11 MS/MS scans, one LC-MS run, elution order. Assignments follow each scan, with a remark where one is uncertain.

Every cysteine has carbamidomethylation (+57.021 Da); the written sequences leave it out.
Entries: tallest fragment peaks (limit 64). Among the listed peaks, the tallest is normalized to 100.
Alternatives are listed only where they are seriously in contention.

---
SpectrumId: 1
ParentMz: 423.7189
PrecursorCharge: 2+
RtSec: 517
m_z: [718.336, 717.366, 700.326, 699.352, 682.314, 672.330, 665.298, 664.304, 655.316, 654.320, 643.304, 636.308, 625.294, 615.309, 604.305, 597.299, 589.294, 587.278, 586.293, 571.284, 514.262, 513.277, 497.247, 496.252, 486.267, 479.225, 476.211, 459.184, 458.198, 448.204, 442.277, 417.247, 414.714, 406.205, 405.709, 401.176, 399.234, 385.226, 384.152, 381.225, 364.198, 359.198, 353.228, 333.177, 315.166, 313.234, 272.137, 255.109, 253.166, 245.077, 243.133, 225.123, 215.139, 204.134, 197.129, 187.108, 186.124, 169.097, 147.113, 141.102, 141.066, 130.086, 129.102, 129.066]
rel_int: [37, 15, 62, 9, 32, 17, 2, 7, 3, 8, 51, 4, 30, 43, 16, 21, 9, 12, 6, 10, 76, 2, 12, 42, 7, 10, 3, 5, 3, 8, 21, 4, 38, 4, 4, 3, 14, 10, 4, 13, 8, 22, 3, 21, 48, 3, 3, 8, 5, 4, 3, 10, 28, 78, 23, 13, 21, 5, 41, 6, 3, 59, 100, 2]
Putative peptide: (+43.01)-LTGQAEGK
Probability correct: 65%
Peak labels: a(1) = 129.10; y(2) = 204.13; b(5) = 514.26; b(7) = 700.33; y(1)-NH3 = 130.09; b(6) = 643.30; b(3) = 315.17; a(6) = 615.31; b(5)-H2O = 496.25; y(1) = 147.11; precursor-H2O++ = 414.71; b(7)-H2O = 682.31; b(6)-H2O = 625.29; y(3) = 333.18; y(2)-H2O = 186.12; y(7)-H2O = 672.33; y(2)-NH3 = 187.11; y(6)-H2O = 571.28; y(6) = 589.29; a(5) = 486.27

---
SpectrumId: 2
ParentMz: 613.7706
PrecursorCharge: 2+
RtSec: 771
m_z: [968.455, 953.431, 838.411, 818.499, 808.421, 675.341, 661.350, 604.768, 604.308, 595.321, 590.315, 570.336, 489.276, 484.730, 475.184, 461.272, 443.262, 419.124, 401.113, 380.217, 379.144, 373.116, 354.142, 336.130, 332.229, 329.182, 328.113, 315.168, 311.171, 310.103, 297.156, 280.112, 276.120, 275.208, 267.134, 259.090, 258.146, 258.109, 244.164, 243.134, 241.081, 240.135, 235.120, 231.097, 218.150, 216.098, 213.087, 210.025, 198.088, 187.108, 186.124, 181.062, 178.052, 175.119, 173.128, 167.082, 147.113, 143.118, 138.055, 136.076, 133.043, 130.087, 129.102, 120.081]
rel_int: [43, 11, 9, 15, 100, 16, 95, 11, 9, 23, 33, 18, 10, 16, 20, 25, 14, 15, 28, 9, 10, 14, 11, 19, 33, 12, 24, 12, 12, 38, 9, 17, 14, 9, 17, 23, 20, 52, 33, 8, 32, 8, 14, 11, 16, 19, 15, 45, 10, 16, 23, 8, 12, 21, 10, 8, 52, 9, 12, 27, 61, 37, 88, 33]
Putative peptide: (+27.99)-ETCFAEEGKK
Probability correct: 65%
Other candidates: ET(+27.99)CFAEEGKK, probability 20%
Peak labels under the best match: y(7) = 808.42; y(6) = 661.35; y(1)-H2O = 129.10; immonium C(cam) = 133.04; y(1) = 147.11; y(8) = 968.46; y(1)-NH3 = 130.09; y(3) = 332.23; immonium F = 120.08; y(5) = 590.32; b(2)-H2O = 241.08; b(3)-H2O = 401.11; y(4) = 461.27; b(2) = 259.09; int. GK = 186.12; y(8)++ = 484.73; b(3) = 419.12; y(4)-H2O = 443.26; int. EGK = 315.17; a(2) = 231.10; precursor-H2O++ = 604.77; int. CFA = 379.14; y(2) = 275.21; int. EGK-H2O = 297.16

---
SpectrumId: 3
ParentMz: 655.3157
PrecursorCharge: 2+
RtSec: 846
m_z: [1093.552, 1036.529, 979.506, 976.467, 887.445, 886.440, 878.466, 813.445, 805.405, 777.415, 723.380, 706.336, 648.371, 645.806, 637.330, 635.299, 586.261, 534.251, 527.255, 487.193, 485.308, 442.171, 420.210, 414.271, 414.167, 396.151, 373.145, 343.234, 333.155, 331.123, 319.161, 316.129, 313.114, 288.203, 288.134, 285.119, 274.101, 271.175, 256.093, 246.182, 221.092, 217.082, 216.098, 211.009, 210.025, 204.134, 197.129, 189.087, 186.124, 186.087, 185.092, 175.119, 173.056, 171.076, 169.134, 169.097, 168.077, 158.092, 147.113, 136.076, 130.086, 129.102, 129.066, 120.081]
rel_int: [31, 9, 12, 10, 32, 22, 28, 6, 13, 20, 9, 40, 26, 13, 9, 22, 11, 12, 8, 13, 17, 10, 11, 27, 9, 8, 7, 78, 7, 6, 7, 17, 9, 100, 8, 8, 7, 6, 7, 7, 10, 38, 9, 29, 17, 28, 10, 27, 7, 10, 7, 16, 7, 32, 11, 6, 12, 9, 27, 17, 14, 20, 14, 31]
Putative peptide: no confident match

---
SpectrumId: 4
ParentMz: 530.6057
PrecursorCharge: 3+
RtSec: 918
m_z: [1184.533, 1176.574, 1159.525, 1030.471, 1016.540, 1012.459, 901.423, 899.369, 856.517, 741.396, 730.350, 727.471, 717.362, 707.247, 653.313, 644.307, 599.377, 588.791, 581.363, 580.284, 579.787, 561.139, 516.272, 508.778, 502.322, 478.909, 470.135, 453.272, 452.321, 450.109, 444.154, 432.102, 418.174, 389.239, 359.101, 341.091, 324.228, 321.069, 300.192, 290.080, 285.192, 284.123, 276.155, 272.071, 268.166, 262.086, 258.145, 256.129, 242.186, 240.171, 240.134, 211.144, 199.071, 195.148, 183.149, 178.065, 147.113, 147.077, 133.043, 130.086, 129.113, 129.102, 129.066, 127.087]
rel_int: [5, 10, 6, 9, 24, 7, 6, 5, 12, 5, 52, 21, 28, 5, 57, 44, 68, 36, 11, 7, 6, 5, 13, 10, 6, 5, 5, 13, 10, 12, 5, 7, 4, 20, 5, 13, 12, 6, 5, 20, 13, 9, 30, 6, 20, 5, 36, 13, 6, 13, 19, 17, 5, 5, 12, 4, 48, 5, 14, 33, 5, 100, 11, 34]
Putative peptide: (+43.01)-LKECCEKPLLEK
Probability correct: 80%
Other candidates: LK(+43.01)ECCEKPLLEK, probability 10%
Peak labels under the best match: a(1) = 129.10; y(5) = 599.38; y(10)++ = 653.31; y(1) = 147.11; y(10)-H2O++ = 644.31; y(2)-H2O = 258.15; y(9)++ = 588.79; y(1)-NH3 = 130.09; y(2) = 276.16; y(11)++ = 717.36; y(8) = 1016.54; y(6) = 727.47; int. EC = 290.08; y(3) = 389.24; b(2)-NH3 = 268.17; int. PL = 211.14; immonium C(cam) = 133.04; b(2) = 285.19; int. PLLE = 453.27; int. ECC = 450.11; int. PL-CO = 183.15; int. PLL = 324.23; y(7) = 856.52; y(5)-H2O = 581.36; y(8)++ = 508.78; y(9) = 1176.57; int. KPLL = 452.32; int. ECC-H2O = 432.10; y(9)-H2O++ isotope = 580.28; int. EC-H2O = 272.07; y(9)-H2O++ = 579.79; y(4) = 502.32; int. CC = 321.07; y(5)++ = 300.19; b(9)-NH3 = 1184.53; int. EC-CO = 262.09; int. KEC = 418.17

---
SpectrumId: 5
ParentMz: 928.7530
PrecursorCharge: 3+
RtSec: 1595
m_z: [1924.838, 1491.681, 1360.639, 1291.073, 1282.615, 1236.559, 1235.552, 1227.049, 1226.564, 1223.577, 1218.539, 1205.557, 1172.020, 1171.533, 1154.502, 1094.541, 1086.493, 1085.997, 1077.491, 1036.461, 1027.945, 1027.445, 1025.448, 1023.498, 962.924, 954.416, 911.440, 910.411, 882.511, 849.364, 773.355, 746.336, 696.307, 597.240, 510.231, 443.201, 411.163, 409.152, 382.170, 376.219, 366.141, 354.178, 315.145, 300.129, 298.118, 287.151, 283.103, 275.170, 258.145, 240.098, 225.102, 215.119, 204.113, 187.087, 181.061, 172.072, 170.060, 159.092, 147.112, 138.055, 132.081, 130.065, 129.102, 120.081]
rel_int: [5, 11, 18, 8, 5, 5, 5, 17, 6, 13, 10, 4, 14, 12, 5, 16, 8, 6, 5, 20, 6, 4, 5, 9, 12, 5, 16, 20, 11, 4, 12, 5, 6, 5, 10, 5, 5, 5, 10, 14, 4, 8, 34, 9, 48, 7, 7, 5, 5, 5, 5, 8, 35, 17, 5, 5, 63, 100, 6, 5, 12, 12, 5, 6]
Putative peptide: WQQGNVFSCSVMHEALHN(-17.03)HYTQK
Probability correct: 70%
Peak labels: immonium W = 159.09; b(2)-NH3 = 298.12; b(2) = 315.15; y(7) = 910.41; y(17)++ = 1036.46; y(11) = 1360.64; y(21)-NH3++ = 1227.05; y(9) = 1094.54; y(3) = 376.22; y(10) = 1223.58; y(16)++ = 962.92; y(6) = 773.36; y(20)++ = 1171.53; y(12) = 1491.68; int. QGN = 300.13; y(8) = 1023.50; y(18)++ isotope = 1086.49; y(22)-NH3++ = 1291.07; a(2) = 287.15; y(17)-NH3++ = 1027.95; y(1) = 147.11; b(6)-NH3 = 696.31; immonium F = 120.08; y(18)++ = 1086.00; y(2)-NH3 = 258.15; y(1)-H2O = 129.10; y(2) = 275.17; b(3) = 443.20; int. GN = 172.07; y(12)++ = 746.34; y(16)-NH3++ = 954.42; y(16) = 1924.84; b(5)-NH3 = 597.24; y(21)++ = 1235.55; y(10)-H2O = 1205.56; y(17)-H2O++ = 1027.45

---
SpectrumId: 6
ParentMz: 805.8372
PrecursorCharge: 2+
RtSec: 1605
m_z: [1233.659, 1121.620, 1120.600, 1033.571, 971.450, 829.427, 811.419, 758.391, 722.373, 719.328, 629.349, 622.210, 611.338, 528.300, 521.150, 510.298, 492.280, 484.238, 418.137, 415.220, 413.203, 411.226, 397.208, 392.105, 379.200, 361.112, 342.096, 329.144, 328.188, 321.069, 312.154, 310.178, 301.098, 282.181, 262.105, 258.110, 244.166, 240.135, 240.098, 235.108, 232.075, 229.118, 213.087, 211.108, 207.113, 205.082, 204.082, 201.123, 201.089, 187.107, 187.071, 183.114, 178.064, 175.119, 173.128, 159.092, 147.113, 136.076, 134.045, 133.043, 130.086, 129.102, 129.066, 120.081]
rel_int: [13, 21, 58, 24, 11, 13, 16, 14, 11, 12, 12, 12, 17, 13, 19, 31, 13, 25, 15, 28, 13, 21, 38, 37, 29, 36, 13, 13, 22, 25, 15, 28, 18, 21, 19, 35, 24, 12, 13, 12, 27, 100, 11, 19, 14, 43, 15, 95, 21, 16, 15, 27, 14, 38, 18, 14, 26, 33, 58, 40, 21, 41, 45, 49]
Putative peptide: EVVSLTEACCAEGAD
Probability correct: 99%
Peak labels: b(2) = 229.12; a(2) = 201.12; y(1) = 134.05; y(2) = 205.08; immonium C(cam) = 133.04; b(4)-H2O = 397.21; int. ACC = 392.11; int. AEG = 258.11; b(5)-H2O = 510.30; b(3)-H2O = 310.18; b(4) = 415.22; b(3) = 328.19; y(3) = 262.11; b(2)-H2O = 211.11; int. EACC = 521.15; b(6)-H2O = 611.34; b(8)-H2O = 811.42; int. CAEG = 418.14; y(2)-H2O = 187.07; b(7) = 758.39; int. AEGA = 329.14; b(5) = 528.30; b(8) = 829.43; int. AEG-H2O = 240.10; y(6) = 622.21; b(6) = 629.35; b(9)-H2O = 971.45

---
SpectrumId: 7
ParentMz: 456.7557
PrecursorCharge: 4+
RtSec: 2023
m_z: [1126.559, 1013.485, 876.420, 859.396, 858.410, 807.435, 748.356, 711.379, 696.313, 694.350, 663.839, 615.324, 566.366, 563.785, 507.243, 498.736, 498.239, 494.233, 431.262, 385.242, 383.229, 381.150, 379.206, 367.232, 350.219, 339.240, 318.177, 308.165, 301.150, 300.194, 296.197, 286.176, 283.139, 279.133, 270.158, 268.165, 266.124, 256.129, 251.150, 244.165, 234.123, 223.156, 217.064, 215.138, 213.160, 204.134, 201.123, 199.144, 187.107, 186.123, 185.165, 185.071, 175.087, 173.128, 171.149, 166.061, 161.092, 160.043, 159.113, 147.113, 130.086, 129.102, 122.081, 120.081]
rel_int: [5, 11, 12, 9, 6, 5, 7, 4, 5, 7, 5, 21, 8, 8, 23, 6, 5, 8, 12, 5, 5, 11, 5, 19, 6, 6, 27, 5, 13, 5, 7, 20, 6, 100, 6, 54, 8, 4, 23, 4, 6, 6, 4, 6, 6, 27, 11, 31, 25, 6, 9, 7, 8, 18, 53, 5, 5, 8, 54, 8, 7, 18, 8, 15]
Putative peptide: VVSVLTVLHQDW(+15.99)LNGK
Probability correct: 75%
Peak labels: b(3)-H2O = 268.17; a(2) = 171.15; b(2) = 199.14; y(2) = 204.13; y(3) = 318.18; y(2)-NH3 = 187.11; int. LH = 251.15; y(8)++ = 507.24; b(3) = 286.18; b(4)-H2O = 367.23; int. TV-CO = 173.13; y(1)-H2O = 129.10; y(3)-NH3 = 301.15; y(4) = 431.26; y(7) = 876.42; y(8) = 1013.49; int. HQD = 381.15; int. TV = 201.12; y(7)-NH3 = 859.40; int. VL-CO = 185.17; y(1) = 147.11; y(9)++ = 563.79; int. LHQD = 494.23; int. HQ = 266.12; y(6) = 748.36; y(1)-NH3 = 130.09; int. LH-CO = 223.16; y(2)-H2O = 186.12; int. LT = 215.14; int. VLH = 350.22; y(8)-H2O++ isotope = 498.74; int. VL = 213.16; y(7)-H2O = 858.41; int. SVL = 300.19; y(9) = 1126.56; int. LHQ = 379.21; b(4) = 385.24; y(8)-H2O++ = 498.24; y(11)++ = 663.84; y(12)-H2O++ = 711.38

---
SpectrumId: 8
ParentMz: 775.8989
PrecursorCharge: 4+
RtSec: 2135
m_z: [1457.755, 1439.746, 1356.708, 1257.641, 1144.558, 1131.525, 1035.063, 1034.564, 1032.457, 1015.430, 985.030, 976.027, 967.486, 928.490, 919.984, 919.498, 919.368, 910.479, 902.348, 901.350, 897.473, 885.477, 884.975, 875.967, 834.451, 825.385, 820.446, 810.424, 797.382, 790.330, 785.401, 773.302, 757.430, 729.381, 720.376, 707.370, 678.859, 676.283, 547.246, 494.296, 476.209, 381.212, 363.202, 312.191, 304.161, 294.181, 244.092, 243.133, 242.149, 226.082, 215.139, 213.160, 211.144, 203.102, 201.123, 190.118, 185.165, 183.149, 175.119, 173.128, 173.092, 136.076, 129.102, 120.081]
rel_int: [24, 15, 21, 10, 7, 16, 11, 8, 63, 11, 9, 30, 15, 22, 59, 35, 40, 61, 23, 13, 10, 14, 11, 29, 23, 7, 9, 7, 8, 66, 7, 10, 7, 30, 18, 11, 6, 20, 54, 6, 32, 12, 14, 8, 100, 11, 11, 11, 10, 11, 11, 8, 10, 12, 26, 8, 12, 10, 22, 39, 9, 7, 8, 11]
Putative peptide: unknown

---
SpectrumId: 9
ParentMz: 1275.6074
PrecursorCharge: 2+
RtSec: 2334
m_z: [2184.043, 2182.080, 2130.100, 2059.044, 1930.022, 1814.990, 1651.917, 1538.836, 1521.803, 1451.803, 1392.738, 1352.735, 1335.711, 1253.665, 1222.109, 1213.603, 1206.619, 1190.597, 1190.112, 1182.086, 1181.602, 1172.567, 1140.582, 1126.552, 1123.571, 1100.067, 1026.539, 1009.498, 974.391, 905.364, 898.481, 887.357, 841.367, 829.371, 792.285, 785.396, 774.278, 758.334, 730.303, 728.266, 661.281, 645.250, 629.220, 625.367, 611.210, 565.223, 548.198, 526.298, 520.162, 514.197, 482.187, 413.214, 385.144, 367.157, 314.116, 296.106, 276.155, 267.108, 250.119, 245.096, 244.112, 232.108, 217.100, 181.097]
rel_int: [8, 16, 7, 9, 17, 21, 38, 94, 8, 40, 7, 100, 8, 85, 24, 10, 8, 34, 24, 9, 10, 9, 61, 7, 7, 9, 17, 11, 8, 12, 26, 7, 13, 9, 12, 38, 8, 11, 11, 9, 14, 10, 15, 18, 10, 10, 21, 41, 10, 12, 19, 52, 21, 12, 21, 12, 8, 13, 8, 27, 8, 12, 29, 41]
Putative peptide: M(+15.99)P(+15.99)CAEDYLSVVLNQLCVLHEK
Probability correct: 60%
Peak labels: y(11) = 1352.74; y(13) = 1538.84; y(10) = 1253.67; y(9) = 1140.58; y(3) = 413.21; y(4) = 526.30; y(12) = 1451.80; y(14) = 1651.92; y(6) = 785.40; y(7) = 898.48; y(15) = 1814.99; y(5) = 625.37; y(8) = 1026.54; y(16) = 1930.02; int. HE = 267.11; y(17) = 2059.04; y(2) = 276.16; y(11)-NH3 = 1335.71; y(13)-NH3 = 1521.80; y(18) = 2130.10

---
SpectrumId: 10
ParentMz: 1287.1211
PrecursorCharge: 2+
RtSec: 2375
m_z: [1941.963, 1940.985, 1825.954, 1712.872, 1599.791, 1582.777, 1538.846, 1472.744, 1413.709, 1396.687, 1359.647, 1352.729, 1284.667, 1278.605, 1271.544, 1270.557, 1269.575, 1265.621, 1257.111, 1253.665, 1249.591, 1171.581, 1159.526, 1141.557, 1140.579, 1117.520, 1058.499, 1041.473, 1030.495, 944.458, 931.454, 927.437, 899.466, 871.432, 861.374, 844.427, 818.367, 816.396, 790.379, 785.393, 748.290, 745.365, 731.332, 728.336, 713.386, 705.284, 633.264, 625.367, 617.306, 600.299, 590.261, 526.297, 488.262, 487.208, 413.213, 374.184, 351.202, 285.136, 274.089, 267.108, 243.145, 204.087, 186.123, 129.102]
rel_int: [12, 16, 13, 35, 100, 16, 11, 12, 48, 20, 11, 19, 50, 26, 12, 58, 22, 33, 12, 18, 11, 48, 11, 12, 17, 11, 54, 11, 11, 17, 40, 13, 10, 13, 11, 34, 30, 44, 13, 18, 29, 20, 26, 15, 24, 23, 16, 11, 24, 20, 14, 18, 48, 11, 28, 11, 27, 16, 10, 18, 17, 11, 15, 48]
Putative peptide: SMGGK(+43.01)EDLIWELLNQAQEHFGK
Probability correct: 60%
Other candidates: (+43.01)-SMGGKEDLIWELLNQAQEHFGK, probability 25%
Peak labels under the best match: y(13) = 1599.79; y(9) = 1058.50; y(11) = 1284.67; y(12) = 1413.71; y(4) = 488.26; y(10) = 1171.58; y(1)-H2O = 129.10; y(7) = 816.40; y(14) = 1712.87; b(7) = 748.29; y(3) = 351.20; precursor-NH3++ = 1278.61; y(5) = 617.31; y(6) = 745.37; y(12)-NH3 = 1396.69; int. EH = 267.11; y(19)-H2O++ = 1140.58; y(8) = 944.46; b(6) = 633.26; int. HF = 285.14; y(13)-NH3 = 1582.78; y(16) = 1940.99; y(2)-H2O = 186.12; y(6)-NH3 = 728.34; y(8)-NH3 = 927.44; y(15) = 1825.95; y(9)-NH3 = 1041.47; b(8) = 861.37

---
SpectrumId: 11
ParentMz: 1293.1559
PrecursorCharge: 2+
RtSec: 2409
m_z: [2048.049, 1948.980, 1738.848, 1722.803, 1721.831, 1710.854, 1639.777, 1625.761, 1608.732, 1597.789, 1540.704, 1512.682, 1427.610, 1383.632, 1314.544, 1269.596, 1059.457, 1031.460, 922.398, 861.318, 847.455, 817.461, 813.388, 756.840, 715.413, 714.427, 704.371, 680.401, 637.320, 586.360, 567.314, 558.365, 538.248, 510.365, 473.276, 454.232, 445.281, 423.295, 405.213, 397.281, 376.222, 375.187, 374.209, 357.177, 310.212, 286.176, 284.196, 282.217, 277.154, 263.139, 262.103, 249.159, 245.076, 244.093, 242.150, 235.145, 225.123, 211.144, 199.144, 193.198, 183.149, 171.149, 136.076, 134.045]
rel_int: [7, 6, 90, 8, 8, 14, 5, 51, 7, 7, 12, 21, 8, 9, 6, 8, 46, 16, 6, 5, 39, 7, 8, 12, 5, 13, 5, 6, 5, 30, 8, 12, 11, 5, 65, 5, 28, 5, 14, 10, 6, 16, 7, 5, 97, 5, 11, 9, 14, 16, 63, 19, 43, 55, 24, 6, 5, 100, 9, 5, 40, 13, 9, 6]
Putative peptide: VVSMDENFHPLNELIPLVYIQD
Probability correct: 99%
Peak labels: int. PL = 211.14; int. PLV = 310.21; b(15) = 1738.85; int. PLVY = 473.28; y(2) = 262.10; y(2)-H2O = 244.09; b(14) = 1625.76; b(9) = 1059.46; y(2)-NH3 = 245.08; int. PL-CO = 183.15; y(7) = 847.46; int. PLVYI = 586.36; int. IQ = 242.15; b(13) = 1512.68; int. YI-CO = 249.16; int. VY = 263.14; y(3) = 375.19; a(9) = 1031.46; a(15) = 1710.85; int. YI = 277.15; int. YIQ = 405.21; a(2) = 171.15; b(13)++ = 756.84; y(4) = 538.25; immonium Y = 136.08; b(2) = 199.14; b(12) = 1383.63; b(15)-NH3 = 1721.83; b(14)++ = 813.39; b(11) = 1269.60; int. PLNEL = 567.31; b(18) = 2048.05; b(14)-NH3 = 1608.73; y(1) = 134.05; b(8) = 922.40; int. VY-CO = 235.15; int. PLNELI = 680.40; b(17) = 1948.98; int. LVY = 376.22; y(5) = 637.32; b(3) = 286.18; int. PLNE = 454.23; y(3)-H2O = 357.18; int. IPLV = 423.30

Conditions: The sample analysed here came from Homo sapiens. Experimental condition: material: cord blood serum; clinical group: HLA-conferred type 1 diabetes risk; time: birth. The proteins had been digested by trypsin. Spectra from Q Exactive HF, fragmentation method HCD.